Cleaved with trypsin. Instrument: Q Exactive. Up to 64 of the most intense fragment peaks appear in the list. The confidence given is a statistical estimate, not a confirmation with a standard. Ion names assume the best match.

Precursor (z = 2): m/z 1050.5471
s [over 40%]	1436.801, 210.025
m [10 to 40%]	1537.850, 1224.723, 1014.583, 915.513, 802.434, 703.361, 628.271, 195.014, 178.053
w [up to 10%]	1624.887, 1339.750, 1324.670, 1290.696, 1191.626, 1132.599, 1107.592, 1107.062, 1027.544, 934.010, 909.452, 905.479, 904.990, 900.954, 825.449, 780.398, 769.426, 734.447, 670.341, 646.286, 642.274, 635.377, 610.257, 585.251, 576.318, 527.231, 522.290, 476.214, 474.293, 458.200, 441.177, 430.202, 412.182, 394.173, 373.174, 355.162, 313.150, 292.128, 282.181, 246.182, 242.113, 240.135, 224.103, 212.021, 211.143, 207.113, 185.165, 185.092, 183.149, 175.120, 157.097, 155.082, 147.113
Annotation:
  147.11 y1+
  155.08 int(GP)
  157.10 int(PS-CO)
  183.15 int(PI-CO)
  185.09 int(PS)
  207.11 a2+
  211.14 int(PI)
  224.10 int(GPS-H2O)
  242.11 int(GPS)
  246.18 y2+
  292.13 b3+
  373.17 int(PSST)
  458.20 b5-H2O+
  474.29 y4+
  476.21 b5+
  522.29 int(PDPIV)
  585.25 int(PSSTPD)
  635.38 int(PDPIVL)
  646.29 b7-H2O+
  703.36 y6+
  769.43 y14++
  802.43 y7+
  904.99 y17++
  915.51 y8+
  1014.58 y9+
  1224.72 y11+
  1339.75 y12+
  1436.80 y13+
  1537.85 y14+
  1624.89 y15+
Leading candidate: SFGPSSTPDPIVLVNDEVVK
Reliability: almost certain, 99%
Alternatives: none in contention
Matched intensity: 59%
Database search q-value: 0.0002